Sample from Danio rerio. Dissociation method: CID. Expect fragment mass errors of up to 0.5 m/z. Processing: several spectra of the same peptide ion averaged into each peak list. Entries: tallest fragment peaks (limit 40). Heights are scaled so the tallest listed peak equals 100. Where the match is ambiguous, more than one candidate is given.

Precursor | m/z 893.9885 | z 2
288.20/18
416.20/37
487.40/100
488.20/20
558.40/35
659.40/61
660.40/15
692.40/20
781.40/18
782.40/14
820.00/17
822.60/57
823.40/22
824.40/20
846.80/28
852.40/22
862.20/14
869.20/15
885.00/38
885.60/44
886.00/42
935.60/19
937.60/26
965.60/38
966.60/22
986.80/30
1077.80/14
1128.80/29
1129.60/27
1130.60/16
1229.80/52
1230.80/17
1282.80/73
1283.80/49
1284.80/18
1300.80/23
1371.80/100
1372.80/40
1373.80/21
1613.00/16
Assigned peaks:
487.40 → y4
1371.80 → b14
1282.80 → b13-H2O
659.40 → y6
822.60 → y7
1229.80 → b12
1283.80 → b13-H2O+i
1372.80 → b14+i
965.60 → b10
885.00 → parent-H2O(2+)
416.20 → y3
558.40 → y5
1128.80 → b11
937.60 → a10
1300.80 → b13
823.40 → y7+i
966.60 → b10+i
852.40 → b9
488.20 → y4+i
692.40 → b7-H2O
935.60 → y8
781.40 → b8
288.20 → y2
1230.80 → b12+i
1613.00 → b16
660.40 → y6+i
1077.80 → y10
Putative peptide: Q(pyro)ELLATAAALYTAAQLR (99%)
Monoisotopic mass: 1785.9625 Da | Explained intensity: 76% | Backbone bonds with an ion: 10 of 16 | Residues whose order the peaks leave open: Q1-A7